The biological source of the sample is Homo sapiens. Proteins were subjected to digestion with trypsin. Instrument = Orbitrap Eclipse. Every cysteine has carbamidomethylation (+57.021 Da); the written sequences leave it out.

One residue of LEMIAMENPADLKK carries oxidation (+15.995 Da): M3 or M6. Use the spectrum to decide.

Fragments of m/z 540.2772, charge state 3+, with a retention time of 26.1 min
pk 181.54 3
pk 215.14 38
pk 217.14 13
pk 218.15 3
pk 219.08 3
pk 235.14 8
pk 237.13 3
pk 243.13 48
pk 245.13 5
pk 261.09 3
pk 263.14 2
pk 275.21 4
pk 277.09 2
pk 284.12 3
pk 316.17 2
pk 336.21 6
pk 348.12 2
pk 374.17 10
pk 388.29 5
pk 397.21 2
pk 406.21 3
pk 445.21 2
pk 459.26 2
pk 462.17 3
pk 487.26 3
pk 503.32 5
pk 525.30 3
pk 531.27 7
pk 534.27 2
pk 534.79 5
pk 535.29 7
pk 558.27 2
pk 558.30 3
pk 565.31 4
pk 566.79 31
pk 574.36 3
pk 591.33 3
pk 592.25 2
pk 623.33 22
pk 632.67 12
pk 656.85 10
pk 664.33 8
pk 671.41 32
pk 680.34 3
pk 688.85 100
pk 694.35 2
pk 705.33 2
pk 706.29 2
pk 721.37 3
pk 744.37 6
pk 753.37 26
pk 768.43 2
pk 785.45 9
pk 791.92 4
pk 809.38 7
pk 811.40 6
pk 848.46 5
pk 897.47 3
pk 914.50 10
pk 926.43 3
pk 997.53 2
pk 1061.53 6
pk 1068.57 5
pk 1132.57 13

A modification at M6 accounts for y10 2+ at 566.79, y11 2+ at 623.33 and y10 at 1132.57, whereas one at M3 does not. Result: site M6, LEMIAM[Oxidation]ENPADLKK.

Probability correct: 0.99
Peak labels:
m/z 688.85: y12 2+
m/z 243.13: b2
m/z 215.14: a2
m/z 671.41: y6
m/z 566.79: y10 2+
m/z 753.37: y13 2+
m/z 623.33: y11 2+
m/z 1132.57: y10
m/z 217.14: internal MI-CO
m/z 374.17: b3
m/z 914.50: y8
m/z 656.85: y12-CH4SO 2+
m/z 785.45: y7
m/z 531.27: y9 2+
m/z 336.21: y6 2+
m/z 744.37: y13-H2O 2+
m/z 1061.53: y9
m/z 388.29: y3
m/z 245.13: internal MI
m/z 1068.57: y10-CH4SO
m/z 534.79: y10-CH4SO 2+
m/z 503.32: y4
m/z 275.21: y2
m/z 219.08: internal AM[Oxidation]
m/z 680.34: y12-NH3 2+
m/z 574.36: y5
m/z 487.26: b4
m/z 558.30: b5
m/z 721.37: y13-CH4SO 2+
m/z 261.09: internal EM
m/z 591.33: y11-CH4SO 2+
m/z 525.30: internal PADLK
m/z 462.17: internal AM[Oxidation]EN
m/z 284.12: internal PAD
m/z 897.47: y8-NH3
m/z 459.26: a4
m/z 997.53: y9-CH4SO
m/z 348.12: internal AM[Oxidation]E
m/z 534.27: parent-H2O 3+
m/z 316.17: internal MIA
m/z 768.43: y7-NH3
m/z 558.27: y10-NH3 2+
m/z 705.33: b6
m/z 397.21: internal PADL
m/z 445.21: internal EMIA
m/z 277.09: internal M[Oxidation]E